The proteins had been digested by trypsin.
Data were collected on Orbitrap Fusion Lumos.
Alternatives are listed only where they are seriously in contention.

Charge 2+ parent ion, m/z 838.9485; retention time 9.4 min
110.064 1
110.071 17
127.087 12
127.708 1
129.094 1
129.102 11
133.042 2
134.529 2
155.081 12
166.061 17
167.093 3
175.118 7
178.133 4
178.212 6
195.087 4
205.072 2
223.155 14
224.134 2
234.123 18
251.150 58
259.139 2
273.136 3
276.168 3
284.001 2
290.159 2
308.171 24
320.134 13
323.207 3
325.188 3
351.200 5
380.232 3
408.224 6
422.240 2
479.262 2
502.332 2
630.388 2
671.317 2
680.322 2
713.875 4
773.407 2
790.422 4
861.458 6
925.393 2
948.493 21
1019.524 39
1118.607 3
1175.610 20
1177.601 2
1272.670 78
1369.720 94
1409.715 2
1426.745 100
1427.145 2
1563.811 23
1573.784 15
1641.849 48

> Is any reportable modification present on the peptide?
Yes (carbamidomethylation on C11).

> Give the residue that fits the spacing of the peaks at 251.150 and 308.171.
The step is 57.021; glycine (G) has residue mass 57.021 and matches it.

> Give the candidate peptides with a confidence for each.
* LHGPPGVASAC(cam)QLLTR [99%]

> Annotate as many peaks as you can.
y14	1426.745
y13	1369.720
y12	1272.670
b2	251.150
y9	1019.524
b3	308.171
y15	1563.811
y8	948.493
y11	1175.610
immonium H	110.071
a2	223.155
int(GP)	155.081
int(GP-CO)	127.087
y1	175.118
y7	861.458
int(PPGV)	351.200
y14(2+)	713.875
int(HG)	195.087
y6	790.422
y2	276.168
int(HG-CO)	167.093
int(PGVA)	325.188
y10	1118.607
int(PPGVA)	422.240
b3-H2O	290.159
y14-NH3	1409.715
y2-NH3	259.139
y5	630.388
y4	502.332
immonium C(cam)	133.042

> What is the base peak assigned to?
The ion observed at m/z 1426.745 is y14. It represents the last 14 residues (GPPGVASACQLLTR), charge 1+.